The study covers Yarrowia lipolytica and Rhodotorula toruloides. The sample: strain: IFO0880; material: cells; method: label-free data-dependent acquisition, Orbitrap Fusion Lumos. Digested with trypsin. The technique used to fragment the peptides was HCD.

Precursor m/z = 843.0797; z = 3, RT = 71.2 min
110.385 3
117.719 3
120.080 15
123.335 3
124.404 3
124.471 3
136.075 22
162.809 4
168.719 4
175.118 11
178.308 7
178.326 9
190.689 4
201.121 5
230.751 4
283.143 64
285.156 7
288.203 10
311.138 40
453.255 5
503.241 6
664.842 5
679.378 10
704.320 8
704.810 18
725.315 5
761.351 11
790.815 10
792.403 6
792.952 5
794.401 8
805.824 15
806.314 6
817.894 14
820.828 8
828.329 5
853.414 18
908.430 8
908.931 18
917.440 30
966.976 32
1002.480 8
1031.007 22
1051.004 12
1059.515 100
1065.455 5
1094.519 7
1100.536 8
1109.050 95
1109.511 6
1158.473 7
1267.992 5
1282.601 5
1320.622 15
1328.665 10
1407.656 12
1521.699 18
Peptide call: FYVGGAVQAINSPEHYDYVELR (0.99)
Modified residues: none | Chemical formula: C116H167N29O35 | Precursor error: -0.3 ppm | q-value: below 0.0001 | Neutral mass: 2526.217 Da | Order taken from the database: F1-Y2, G5-A6, P13-E14, H15-Y16, Y18-E20
Explained peaks: 120.080 F immonium; 136.075 Y immonium; 175.118 y1; 283.143 a2; 285.156 int VGGA; 288.203 y2; 311.138 b2; 679.378 y5; 761.351 y12^2; 794.401 y6; 817.894 y13^2; 853.414 y14^2; 908.430 y15-18^2; 908.931 y15-17^2; 917.440 y15^2; 966.976 y16^2; 1031.007 y18^2; 1051.004 y19-17^2; 1059.515 y19^2; 1094.519 y8; 1100.536 y20-17^2; 1109.050 y20^2; 1320.622 y10; 1407.656 y11; 1521.699 y12